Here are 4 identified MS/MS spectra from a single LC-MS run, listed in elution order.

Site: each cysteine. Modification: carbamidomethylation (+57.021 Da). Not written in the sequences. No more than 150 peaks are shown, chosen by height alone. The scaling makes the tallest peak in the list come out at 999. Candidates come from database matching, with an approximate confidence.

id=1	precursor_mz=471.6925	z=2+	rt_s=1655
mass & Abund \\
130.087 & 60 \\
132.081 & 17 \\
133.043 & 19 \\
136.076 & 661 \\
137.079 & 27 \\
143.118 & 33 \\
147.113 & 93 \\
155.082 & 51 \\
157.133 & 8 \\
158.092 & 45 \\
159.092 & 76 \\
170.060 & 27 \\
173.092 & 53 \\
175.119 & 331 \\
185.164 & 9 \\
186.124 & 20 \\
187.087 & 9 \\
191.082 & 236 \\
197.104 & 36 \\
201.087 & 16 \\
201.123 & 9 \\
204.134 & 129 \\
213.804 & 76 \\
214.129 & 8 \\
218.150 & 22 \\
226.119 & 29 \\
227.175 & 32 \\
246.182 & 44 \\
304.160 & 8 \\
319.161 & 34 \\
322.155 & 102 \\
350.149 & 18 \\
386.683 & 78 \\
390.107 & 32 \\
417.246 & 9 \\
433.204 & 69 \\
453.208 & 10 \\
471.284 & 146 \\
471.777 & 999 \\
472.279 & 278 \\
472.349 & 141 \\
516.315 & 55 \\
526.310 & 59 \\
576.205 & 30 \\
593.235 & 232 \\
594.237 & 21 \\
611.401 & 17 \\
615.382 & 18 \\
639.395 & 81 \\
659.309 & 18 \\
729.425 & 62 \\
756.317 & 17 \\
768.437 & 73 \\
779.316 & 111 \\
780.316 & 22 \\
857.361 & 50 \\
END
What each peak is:
y1	147.113
y2	204.134
y3	319.161
y4	433.204
y5	593.235
y6	779.316
b2	350.149
y1-NH3	130.087
y2-H2O	186.124
y5-NH3	576.205
a2	322.155
CND internal	390.107
immonium C(cam)	133.043
immonium Y	136.076
immonium W	159.092
immonium Y iso1	137.079
y5 iso1	594.237
y6 iso1	780.316
Matches:
1. YWCNDGK (probable)
PTMs: only the fixed ones

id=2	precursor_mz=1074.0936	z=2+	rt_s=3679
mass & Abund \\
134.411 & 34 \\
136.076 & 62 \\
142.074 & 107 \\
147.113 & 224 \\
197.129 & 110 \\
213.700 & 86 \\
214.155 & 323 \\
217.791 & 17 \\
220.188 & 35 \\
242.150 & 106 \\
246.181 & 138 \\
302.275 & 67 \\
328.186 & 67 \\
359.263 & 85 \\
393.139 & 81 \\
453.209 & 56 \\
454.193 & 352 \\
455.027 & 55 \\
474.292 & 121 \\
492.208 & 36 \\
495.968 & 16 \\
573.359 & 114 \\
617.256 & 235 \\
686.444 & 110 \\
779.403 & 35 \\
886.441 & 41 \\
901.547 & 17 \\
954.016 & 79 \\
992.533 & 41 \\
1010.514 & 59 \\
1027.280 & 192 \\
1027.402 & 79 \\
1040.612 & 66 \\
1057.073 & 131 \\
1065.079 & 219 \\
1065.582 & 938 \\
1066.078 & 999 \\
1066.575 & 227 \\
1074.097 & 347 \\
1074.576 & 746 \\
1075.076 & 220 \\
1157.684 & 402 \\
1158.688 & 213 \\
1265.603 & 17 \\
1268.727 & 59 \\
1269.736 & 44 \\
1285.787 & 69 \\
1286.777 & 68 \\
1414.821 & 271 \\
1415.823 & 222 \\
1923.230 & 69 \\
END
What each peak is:
y1	147.113
y2	246.181
y3	359.263
y4	474.292
y5	573.359
y6	686.444
y11	1157.684
y12	1285.787
y13	1414.821
b2	242.150
b4-H2O	453.209
b4-NH3	454.193
b5-NH3	617.256
b14-NH3++	779.403
b16-NH3++	886.441
a2	214.155
precursor-H2O++	1065.079
precursor-NH3++	1065.582
IVD internal	328.186
NDY internal	393.139
NDYV internal	492.208
immonium Y	136.076
precursor-NH3++ iso1	1066.078
precursor-NH3++ iso2	1066.575
y11 iso1	1158.688
y13 iso1	1415.823
Matches:
1. QINDYVEKGTQGKIVDLVK (secure)
PTMs: none

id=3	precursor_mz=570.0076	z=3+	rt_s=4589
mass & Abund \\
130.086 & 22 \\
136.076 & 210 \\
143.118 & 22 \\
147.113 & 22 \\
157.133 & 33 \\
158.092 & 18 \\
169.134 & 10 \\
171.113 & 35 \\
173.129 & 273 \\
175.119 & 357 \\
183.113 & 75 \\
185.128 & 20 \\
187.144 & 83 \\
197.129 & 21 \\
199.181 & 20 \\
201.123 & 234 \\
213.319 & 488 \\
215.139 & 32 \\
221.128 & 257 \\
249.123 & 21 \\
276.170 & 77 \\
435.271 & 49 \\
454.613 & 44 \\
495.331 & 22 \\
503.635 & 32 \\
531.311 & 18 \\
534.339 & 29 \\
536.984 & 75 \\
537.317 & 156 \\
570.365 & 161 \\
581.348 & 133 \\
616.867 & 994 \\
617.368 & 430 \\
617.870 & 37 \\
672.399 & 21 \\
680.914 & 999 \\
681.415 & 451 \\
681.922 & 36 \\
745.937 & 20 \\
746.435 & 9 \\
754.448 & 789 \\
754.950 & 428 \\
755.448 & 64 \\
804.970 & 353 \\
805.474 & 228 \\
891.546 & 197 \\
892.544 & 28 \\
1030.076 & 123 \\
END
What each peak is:
y1	175.119
y3	435.271
y4	534.339
y7	891.546
y9++	581.348
y10++	616.867
y11++	680.914
y12++	754.448
y13++	804.970
y13+++	536.984
b2	201.123
y1-NH3	158.092
y11-NH3++	672.399
y12-NH3++	745.937
b2-H2O	183.113
a2	173.129
TF-CO internal	221.128
TF internal	249.123
FK internal	276.170
y10++ iso1	617.368
y10++ iso2	617.870
y11++ iso1	681.415
y11++ iso2	681.922
y12-NH3++ iso1	746.435
y12++ iso1	754.950
y12++ iso2	755.448
y13++ iso1	805.474
y7 iso1	892.544
Matches:
1. VTFKANRPFLVFIR (secure)
PTMs: none

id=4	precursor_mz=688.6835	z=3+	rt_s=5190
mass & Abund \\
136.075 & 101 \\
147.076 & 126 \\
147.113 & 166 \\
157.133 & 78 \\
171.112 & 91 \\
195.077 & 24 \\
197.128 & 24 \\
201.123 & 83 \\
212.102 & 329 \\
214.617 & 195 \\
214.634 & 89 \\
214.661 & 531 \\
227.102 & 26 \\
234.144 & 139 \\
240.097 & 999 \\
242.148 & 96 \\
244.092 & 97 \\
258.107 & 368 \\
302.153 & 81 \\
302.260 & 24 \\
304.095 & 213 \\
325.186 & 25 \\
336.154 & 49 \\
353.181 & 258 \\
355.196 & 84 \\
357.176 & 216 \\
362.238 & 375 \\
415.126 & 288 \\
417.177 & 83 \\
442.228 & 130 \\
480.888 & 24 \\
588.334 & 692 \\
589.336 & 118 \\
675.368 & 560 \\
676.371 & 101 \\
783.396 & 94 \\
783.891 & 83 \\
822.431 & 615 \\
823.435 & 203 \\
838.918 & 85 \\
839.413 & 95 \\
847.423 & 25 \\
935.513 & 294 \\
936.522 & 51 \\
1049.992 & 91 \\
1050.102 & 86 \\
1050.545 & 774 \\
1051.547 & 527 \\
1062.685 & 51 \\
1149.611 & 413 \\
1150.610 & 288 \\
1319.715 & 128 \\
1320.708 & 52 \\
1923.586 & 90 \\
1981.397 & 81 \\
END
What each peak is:
y1	147.113
y2	234.144
y3	362.238
y5	588.334
y6	675.368
y7	822.431
y8	935.513
y9	1050.545
y10	1149.611
y12	1319.715
y14++	783.396
y15++	847.423
b2	258.107
y15-NH3++	838.918
b2-H2O	240.097
b3-H2O	353.181
GL internal	171.112
PE internal	227.102
QL internal	242.148
QD internal	244.092
MGL internal	302.153
DMG internal	304.095
PEK internal	355.196
LQD internal	357.176
DMGL internal	417.177
SPEK internal	442.228
y5 iso1	589.336
y6 iso1	676.371
y14++ iso1	783.891
y7 iso1	823.435
y15-NH3++ iso1	839.413
y8 iso1	936.522
y9 iso1	1051.547
y10 iso1	1150.610
y12 iso1	1320.708
Matches:
1. EQLQDMGLVDLFSPEKSK (secure)
PTMs: none

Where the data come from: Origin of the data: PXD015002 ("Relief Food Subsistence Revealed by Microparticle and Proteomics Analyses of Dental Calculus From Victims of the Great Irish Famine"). Taxonomy: Homo sapiens. Proteomic and microparticle analysis of archaeological dental calculus from famine victims buried at a nineteenth-century workhouse, aimed at reconstructing diet variability. Dietary proteins (e.g. milk, egg) were identified in calculus from individual skeletons, with extraction and injection blanks run to monitor contamination. Recorded for this sample: material: dental calculus (archaeological). The peptides result from digestion with trypsin. Recorded on Q Exactive.